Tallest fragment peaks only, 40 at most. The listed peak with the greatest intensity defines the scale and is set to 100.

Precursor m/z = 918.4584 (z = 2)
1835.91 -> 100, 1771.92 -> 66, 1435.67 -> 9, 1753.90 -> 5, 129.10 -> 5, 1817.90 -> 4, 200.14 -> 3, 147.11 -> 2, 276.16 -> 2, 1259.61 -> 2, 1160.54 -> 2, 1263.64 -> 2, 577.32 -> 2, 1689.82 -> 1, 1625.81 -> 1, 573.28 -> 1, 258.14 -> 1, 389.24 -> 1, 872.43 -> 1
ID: (+42.01)-M(+15.99)RINPTTSGSGVSTLEK
Posterior probability: 0.90
Competing matches: n/a
Mods: acetylation on the N-terminus and oxidation on M1
Mass error: -3.9 ppm
Intensity explained: 58%
Bonds covered: 7 of 16
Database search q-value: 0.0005
Assignments: 129.10 y_1-H2O; 147.11 y_1; 258.14 y_2-H2O; 276.16 y_2; 389.24 y_3; 573.28 b_4; 577.32 y_5; 872.43 b_7; 1160.54 b_11; 1259.61 b_12; 1263.64 y_13; 1625.81 b_16-CH4SO; 1689.82 b_16; 1835.91 p

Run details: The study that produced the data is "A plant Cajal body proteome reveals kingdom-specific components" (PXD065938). The sample originates from Nicotiana benthamiana. Sample conditions: material: leaf nuclear fractions and isolated Cajal bodies; extract: fluorescence-activated sorted nuclei and particles, crosslink reversed; method: label-free, Orbitrap Exploris 480, top20 HCD; pooled peak list. The peptides come from proteins digested with trypsin. The software merged each recognised isotope cluster into one peak at charge 1.